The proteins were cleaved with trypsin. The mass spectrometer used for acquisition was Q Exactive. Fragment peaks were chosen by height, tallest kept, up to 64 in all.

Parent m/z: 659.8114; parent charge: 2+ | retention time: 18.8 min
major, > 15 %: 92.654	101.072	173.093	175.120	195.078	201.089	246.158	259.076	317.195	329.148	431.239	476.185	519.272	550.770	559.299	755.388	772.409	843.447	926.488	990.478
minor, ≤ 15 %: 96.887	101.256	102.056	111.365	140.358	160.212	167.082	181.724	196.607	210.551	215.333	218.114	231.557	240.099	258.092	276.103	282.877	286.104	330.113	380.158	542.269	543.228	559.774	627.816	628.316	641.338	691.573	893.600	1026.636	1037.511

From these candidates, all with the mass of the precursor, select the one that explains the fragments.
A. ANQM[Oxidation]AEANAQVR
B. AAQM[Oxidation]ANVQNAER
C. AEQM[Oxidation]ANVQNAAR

C. How many b and y ions match? 1 for A, 1 for B and 12 for C.

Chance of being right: 99%
Assigned peaks:
101.072	imm(Q)
102.056	imm(E)
173.093	a2+
175.120	y1+
201.089	b2+
246.158	y2+
276.103	QM[Oxidation] internal
317.195	y3+
329.148	b3+
431.239	y4+
476.185	b4+
542.269	y5-NH3+
559.299	y5+
559.774	y10++
627.816	precursor-CH4SO++
628.316	precursor-CH4SO++ isotope
641.338	y6-NH3+
755.388	y7-NH3+
772.409	y7+
843.447	y8+
926.488	y9-CH4SO+
990.478	y9+